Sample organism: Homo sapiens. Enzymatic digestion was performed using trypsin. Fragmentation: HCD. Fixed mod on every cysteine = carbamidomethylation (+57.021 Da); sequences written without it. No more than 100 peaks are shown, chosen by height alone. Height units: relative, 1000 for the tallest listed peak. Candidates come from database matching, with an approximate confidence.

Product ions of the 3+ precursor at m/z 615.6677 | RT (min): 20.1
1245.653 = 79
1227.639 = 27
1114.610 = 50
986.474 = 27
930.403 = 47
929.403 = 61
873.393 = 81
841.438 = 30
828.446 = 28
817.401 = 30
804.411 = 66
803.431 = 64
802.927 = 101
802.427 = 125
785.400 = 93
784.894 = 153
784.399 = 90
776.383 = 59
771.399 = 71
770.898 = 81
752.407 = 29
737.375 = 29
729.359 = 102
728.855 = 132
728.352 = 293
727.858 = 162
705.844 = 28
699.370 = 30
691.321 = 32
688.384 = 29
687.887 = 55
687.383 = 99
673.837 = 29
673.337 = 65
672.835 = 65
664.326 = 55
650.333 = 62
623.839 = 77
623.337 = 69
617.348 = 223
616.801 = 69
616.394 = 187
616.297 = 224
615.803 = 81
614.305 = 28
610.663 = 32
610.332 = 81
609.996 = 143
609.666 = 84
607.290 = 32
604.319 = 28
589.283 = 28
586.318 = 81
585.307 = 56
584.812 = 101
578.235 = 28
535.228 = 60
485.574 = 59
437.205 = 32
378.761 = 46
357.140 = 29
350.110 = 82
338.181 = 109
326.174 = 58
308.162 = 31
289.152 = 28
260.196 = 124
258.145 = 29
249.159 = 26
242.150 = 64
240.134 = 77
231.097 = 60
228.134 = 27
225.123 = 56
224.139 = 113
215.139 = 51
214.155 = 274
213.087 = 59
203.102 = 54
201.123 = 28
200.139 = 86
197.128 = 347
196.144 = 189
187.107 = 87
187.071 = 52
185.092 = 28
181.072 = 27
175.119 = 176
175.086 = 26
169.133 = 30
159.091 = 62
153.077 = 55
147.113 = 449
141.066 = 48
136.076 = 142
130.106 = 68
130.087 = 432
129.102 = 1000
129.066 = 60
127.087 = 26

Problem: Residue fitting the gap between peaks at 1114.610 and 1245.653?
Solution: The gap is 131.043, which matches methionine (M), residue mass 131.040.

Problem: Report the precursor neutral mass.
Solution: A neutral mass of 1843.981 Da follows from (m/z − 1.00728) × 3.

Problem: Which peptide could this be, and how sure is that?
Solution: QLTEKMENDRVQLLK 0.99

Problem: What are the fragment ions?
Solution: 147.11 y1 | 260.20 y2 | 378.76 y6^2 | 1114.61 y9 | 1245.65 y10 | 623.34 y10^2 | 687.38 y11^2 | 802.43 y13^2 | 242.15 b2 | 672.84 b11^2 | 129.10 y1-H2O | 130.09 y1-NH3 | 1227.64 y10-H2O | 224.14 b2-H2O | 225.12 b2-NH3 | 326.17 b3-NH3 | 664.33 b11-NH3^2 | 727.86 b12-H2O^2 | 728.35 b12-NH3^2 | 784.40 b13-H2O^2 | 784.89 b13-NH3^2 | 841.44 b14-NH3^2 | 214.16 a2 | 609.67 p-H2O^3 | 610.00 p-NH3^3 | 130.11 y1-H2O M+1 | 610.33 p-NH3^3 M+1 | 610.66 p-NH3^3 M+2 | 623.84 y10^2 M+1 | 673.34 b11^2 M+1 | 673.84 b11^2 M+2 | 687.89 y11^2 M+1 | 688.38 y11^2 M+2 | 728.86 b12-NH3^2 M+1 | 729.36 b12-NH3^2 M+2 | 785.40 b13-NH3^2 M+1 | 802.93 y13^2 M+1 | 803.43 y13^2 M+2

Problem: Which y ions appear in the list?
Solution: y1, y2, y6, y9, y10, y11 and y13.

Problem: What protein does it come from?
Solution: Guanylate-binding protein 1 (GBP1, P32455), residues 530 to 544.

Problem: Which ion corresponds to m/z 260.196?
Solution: The ion at m/z 260.196 is y2, corresponding to the last 2 residues (LK), charge 1+.

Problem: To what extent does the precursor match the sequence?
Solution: theoretical_mz=615.6681; error=-0.7 ppm.